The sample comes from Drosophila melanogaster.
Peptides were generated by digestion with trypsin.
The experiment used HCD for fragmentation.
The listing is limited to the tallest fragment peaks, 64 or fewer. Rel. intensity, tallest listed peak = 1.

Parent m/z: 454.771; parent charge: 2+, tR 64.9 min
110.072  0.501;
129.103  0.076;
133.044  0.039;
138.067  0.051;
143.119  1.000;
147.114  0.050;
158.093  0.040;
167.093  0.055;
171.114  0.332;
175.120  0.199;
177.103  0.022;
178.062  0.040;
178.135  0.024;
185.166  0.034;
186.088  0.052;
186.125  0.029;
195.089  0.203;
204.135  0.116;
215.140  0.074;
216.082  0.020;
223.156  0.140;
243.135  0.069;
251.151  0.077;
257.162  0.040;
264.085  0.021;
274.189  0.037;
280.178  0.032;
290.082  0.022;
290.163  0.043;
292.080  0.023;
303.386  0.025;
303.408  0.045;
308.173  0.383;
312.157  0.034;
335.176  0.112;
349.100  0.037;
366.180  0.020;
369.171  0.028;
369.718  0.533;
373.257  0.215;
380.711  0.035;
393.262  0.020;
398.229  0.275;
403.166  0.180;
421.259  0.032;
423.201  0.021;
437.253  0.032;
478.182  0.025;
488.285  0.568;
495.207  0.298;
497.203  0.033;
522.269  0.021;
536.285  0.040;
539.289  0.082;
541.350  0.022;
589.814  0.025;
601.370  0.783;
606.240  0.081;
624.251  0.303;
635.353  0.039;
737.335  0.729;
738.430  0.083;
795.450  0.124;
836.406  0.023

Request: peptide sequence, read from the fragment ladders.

Precursor: m/z 454.771; charge: 2+; neutral mass: 907.527 Da.

y ions read from the C-terminal end; the starting point is water plus a proton (19.018):
y1 175.120: +156.102 = R
y2 274.189: +99.069 = V
y3 373.257: +99.068 = V
y4 488.285: +115.028 = D
y5 601.370: +113.085 = L/I
y6 738.430: +137.060 = H
y7 795.450: +57.020 = G
Difference between MH+ and the last y ion: 113.08 = L/I

The b-ion series, read from the N-terminus, with a start of 1.007 (one proton):
b2 171.114: +170.107 = a gap that could be A + V, or G + L/I
b3 308.173: +137.059 = H
b4 421.259: +113.086 = L/I
b5 536.285: +115.026 = D
b6 635.353: +99.068 = V
(MH+ - H2O) less the final b ion: 255.17 = a gap that could be R + V

Peptide match LGHIDVVR; calc. mass 907.524 Da. The masses do not tell L from I, so that choice is not read from the ladders.

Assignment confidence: very strong, 99%
Ions assigned:
110.072,imm. H
143.119,a2
158.093,y1-NH3
167.093,int. GH-CO
171.114,b2
175.120,y1
195.089,int. GH
223.156,int. HI-CO
251.151,int. HI
257.162,y2-NH3
274.189,y2
280.178,a3
290.163,b3-H2O
308.173,b3
366.180,int. HID
369.718,y6²⁺
373.257,y3
393.262,a4
398.229,y7²⁺
421.259,b4
423.201,int. GHID
488.285,y4
536.285,b5
601.370,y5
635.353,b6
738.430,y6
795.450,y7
Probably co-isolated: AVLEC(cam)MGK, 2+, precursor 454.22. Ions: y1 147.114, y2 204.135, y3 335.176, y4 495.207, y5 624.251, y6 737.335, y7 836.406